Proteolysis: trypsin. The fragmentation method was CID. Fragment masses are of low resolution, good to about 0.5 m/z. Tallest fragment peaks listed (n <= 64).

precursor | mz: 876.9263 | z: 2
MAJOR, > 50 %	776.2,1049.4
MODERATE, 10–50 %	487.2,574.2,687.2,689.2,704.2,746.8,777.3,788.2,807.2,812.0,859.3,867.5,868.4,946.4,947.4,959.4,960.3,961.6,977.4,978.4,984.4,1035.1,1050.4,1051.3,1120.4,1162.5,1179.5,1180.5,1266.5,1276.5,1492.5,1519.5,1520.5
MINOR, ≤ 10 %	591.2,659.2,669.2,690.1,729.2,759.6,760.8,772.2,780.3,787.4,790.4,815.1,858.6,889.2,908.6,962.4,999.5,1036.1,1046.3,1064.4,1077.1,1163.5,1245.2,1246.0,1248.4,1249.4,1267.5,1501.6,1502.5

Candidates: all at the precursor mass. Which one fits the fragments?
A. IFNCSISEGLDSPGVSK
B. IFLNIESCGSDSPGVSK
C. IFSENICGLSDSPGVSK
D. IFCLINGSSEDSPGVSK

Candidate C.

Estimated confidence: 99%
Assignments: y5 487.2, y6 574.2, y7 689.2, y8 776.2, y9 889.2, y10 946.4, y11 1049.4, y12 1162.5, y13 1276.5, y15 1492.5, y15++ 746.8, b5 591.2, b6 704.2, b7 807.2, b9 977.4, b10 1064.4, b11 1179.5, b12 1266.5, b15 1519.5, b6-NH3 687.2, b7-NH3 790.4, b9-H2O 959.4, b9-NH3 960.3, b10-H2O 1046.3, b12-H2O 1248.4, b15-H2O 1501.6, b15-NH3 1502.5, y7 iso1 690.1, y8 iso1 777.3, y10 iso1 947.4, b9 iso1 978.4, y11 iso1 1050.4, y12 iso1 1163.5, b11 iso1 1180.5, b12 iso1 1267.5, b15 iso1 1520.5